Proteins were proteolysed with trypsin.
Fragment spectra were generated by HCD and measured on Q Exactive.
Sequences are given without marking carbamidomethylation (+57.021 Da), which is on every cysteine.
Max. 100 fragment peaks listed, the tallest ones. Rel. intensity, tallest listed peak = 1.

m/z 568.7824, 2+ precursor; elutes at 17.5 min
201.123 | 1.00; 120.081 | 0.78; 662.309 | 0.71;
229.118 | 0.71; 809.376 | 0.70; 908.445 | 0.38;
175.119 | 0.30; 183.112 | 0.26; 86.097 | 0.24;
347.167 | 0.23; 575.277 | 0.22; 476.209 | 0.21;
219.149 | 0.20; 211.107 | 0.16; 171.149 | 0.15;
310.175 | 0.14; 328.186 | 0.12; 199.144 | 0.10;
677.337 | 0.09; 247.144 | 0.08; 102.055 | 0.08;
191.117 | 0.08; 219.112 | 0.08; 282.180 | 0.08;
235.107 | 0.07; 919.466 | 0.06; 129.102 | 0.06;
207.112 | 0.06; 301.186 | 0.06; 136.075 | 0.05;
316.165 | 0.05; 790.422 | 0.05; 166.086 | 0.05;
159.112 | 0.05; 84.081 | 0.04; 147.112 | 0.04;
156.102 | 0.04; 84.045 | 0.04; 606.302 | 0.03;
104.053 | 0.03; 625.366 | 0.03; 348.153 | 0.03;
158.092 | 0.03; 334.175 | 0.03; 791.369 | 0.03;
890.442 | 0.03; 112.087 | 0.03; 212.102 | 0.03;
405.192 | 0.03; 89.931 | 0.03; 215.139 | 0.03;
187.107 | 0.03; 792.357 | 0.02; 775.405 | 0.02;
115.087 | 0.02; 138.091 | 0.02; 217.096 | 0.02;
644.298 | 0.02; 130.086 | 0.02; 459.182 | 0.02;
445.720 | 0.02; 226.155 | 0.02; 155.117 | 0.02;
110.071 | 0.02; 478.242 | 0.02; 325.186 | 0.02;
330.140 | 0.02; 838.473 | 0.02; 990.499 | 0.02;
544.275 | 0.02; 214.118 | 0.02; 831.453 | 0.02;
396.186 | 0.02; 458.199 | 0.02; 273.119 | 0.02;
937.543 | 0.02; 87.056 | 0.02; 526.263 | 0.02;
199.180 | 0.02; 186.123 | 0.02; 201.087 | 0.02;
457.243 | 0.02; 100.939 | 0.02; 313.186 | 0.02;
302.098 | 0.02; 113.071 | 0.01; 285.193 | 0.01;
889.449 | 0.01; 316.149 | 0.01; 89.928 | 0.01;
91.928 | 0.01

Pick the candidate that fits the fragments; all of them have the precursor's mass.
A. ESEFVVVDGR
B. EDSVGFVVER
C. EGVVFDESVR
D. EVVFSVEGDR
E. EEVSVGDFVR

D
Matched ions (b and y): 2 for A, 2 for B, 1 for C, 10 for D and 1 for E.

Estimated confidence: 99%
Peaks accounted for: a2 at 201.123, immonium F at 120.081, y6 at 662.309, b2 at 229.118, y7 at 809.376, y8 at 908.445, y1 at 175.119, y3 at 347.167, y5 at 575.277, y4 at 476.209, int VF-CO at 219.149, b2-H2O at 211.107, int VV-CO at 171.149, b3-H2O at 310.175, b3 at 328.186, int VV at 199.144, int VF at 247.144, a1 at 102.055, int FS at 235.107, int FS-CO at 207.112, int VFS-H2O at 316.165, int SV-CO at 159.112, immonium E-H2O at 84.045, y1-NH3 at 158.092, int VFS at 334.175, y7-H2O at 791.369, y8-H2O at 890.442, immonium R-NH3 at 112.087, y7^2+ at 405.192, int SV at 187.107, y7-NH3 at 792.357, int FS-H2O at 217.096, y6-H2O at 644.298, y4-NH3 at 459.182, y8-H2O^2+ at 445.720, y3-NH3 at 330.140, b5-H2O at 544.275, y7-H2O^2+ at 396.186, y4-H2O at 458.199, y2-NH3 at 273.119, b4-H2O at 457.243, int EGD at 302.098, int SVE at 316.149